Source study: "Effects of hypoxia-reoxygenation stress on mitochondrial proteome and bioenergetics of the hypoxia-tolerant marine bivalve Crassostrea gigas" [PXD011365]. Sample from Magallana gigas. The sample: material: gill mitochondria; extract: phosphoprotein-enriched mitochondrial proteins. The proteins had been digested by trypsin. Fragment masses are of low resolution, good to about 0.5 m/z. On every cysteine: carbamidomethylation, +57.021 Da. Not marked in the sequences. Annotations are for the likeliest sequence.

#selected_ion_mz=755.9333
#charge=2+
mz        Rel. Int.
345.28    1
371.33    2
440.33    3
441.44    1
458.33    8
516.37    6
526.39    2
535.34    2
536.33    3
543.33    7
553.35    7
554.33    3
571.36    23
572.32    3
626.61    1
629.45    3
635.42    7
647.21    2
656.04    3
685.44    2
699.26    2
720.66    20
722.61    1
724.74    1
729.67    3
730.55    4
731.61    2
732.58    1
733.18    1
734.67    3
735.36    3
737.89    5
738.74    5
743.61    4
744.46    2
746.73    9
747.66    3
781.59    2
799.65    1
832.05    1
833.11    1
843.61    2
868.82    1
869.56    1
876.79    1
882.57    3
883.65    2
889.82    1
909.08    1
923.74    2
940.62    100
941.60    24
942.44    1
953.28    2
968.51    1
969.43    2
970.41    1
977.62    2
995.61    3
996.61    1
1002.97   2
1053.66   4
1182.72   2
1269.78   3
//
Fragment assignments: b4-18 440.33, b4 458.33, y4 516.37, a5 543.33, b5-18 553.35, b5 571.36, b5 isotope 572.32, y5 629.45, y11^2 656.04, y6 730.55, y6 isotope 731.61, parent-18^2 746.73, b8 882.57, b8 isotope 883.65, y8 940.62, y8 isotope 941.60, b9 995.61, b9 isotope 996.61, y9 1053.66
Possible peptides:
1. LSQEIPLTINVQR: 0.99
PTMs: none
Chemical formula: C66H115N19O21
Backbone bonds with an ion: 6 of 12
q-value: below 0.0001
Precursor neutral mass: 1509.852 Da